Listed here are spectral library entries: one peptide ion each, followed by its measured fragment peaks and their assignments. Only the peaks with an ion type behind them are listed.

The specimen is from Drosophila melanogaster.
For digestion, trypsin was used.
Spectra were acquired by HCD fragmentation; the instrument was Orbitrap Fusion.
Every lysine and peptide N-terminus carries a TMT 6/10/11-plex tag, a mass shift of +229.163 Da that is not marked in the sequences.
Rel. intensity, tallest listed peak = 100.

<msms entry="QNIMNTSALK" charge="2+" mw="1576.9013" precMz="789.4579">
<mz>230.170 330.233 358.228 376.275 444.276 472.271 489.359 557.360 560.396 585.355 647.427 688.401 716.395 748.475 780.451 780.943 802.444 830.438 845.489 862.518 903.489 931.486 990.522 993.558 1000.507 1018.517 1061.556 1071.542 1089.553 1106.643 1202.635 1220.689</mz>
<relInt>100 17 34 45 11 52 22 29 15 36 18 4 20 14 4 18 2 20 2 20 4 10 3 24 5 13 3 5 13 6 6 9</relInt>
<assignment>"intact tag" "a1" "b1" "y1" "a2" "b2" "y2" "a3" "y3" "b3" "y4" "a4" "b4" "y5" "p-18^2+" "p-17^2+" "a5" "b5" "y6-17" "y6" "a6" "b6" "a7" "y7" "b7-18" "b7" "a8" "b8-18" "b8" "y8" "b9" "y9"</assignment>
</msms>
Posterior probability: 0.99

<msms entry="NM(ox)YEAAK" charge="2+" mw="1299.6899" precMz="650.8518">
<mz>230.170 316.218 344.213 376.275 427.250 447.313 491.248 518.350 590.314 618.853 642.340 647.393 719.356 783.354 790.393 810.456 854.391 861.431 893.493</mz>
<relInt>25 12 12 10 6 8 2 11 4 100 1 7 10 2 7 7 1 5 7</relInt>
<assignment>"intact tag" "a1" "b1" "y1" "b2-64" "y2" "b2" "y3" "b3-64" "p-64^2+" "p-17^2+" "y4" "b4-64" "b4" "b5-64" "y5" "b5" "b6-64" "y6-64"</assignment>
</msms>
Posterior probability: 0.99

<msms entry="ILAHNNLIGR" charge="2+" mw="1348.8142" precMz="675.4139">
<mz>158.092 175.119 229.093 230.170 232.140 315.259 342.177 343.254 345.224 389.742 438.250 446.763 456.338 458.308 503.305 527.375 555.324 572.349 636.439 664.434 666.901 686.394 778.474 823.452 892.520 894.489 1005.603 1007.573</mz>
<relInt>6 23 5 100 8 26 4 34 5 18 4 51 21 5 19 24 4 4 4 11 9 12 4 18 8 25 5 44</relInt>
<assignment>"y1-17" "y1" "internal-NN" "intact tag" "y2" "a1" "internal-NNL" "b1" "y3" "b5^2+" "b6-17^2+" "b6^2+" "b2" "y4" "b7^2+" "b3" "y5-17" "y5" "a4" "b4" "p-17^2+" "y6" "b5" "y7" "b6" "y8" "b7" "y9"</assignment>
</msms>
Posterior probability: 0.99

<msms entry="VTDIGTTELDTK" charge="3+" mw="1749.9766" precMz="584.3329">
<mz>185.092 203.103 213.087 230.170 231.097 287.673 301.243 329.238 376.275 430.286 459.313 477.323 545.313 574.339 592.350 630.402 658.397 687.424 705.434 715.418 788.471 798.456 816.466 834.477 899.504 917.514 1018.561 1019.565 1028.546 1046.556</mz>
<relInt>9 6 5 34 8 3 7 12 41 6 3 65 100 17 66 3 32 6 26 42 6 17 17 7 11 6 3 3 3 9</relInt>
<assignment>"internal-TT-18" "internal-TT" "internal-TE-18" "intact tag" "internal-TE" "y3-18^2+" "a1" "b1" "y1" "b2" "y2-18" "y2" "b3" "y3-18" "y3" "a4" "b4" "y4-18" "y4" "b5" "a6" "b6-18" "b6" "y5" "b7-18" "b7" "y7-18" "y7-18 isotope" "b8-18" "b8"</assignment>
</msms>
Posterior probability: 0.99

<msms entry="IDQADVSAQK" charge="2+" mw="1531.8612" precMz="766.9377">
<mz>230.170 244.092 315.259 343.254 376.275 430.156 458.281 487.307 504.334 558.344 575.371 586.339 629.382 657.377 662.403 757.932 758.426 761.471 772.403 843.477 871.471 876.498 930.509 940.493 947.536 958.504 1001.545 1011.529 1029.541 1058.568 1075.593 1157.598 1190.620</mz>
<relInt>100 2 25 23 33 3 49 4 20 6 13 15 4 9 25 5 8 26 54 3 15 11 2 4 8 11 3 4 10 5 12 9 14</relInt>
<assignment>"intact tag" "internal-DQ" "a1" "b1" "y1" "internal-DQAD" "b2" "y2-17" "y2" "a3" "y3" "b3" "a4" "b4" "y4" "p-18^2+" "p-17^2+" "y5" "b5" "a6" "b6" "y6" "y7-17" "b7-18" "y7" "b7" "a8" "b8-18" "b8" "y8-17" "y8" "b9" "y9"</assignment>
</msms>
Posterior probability: 0.99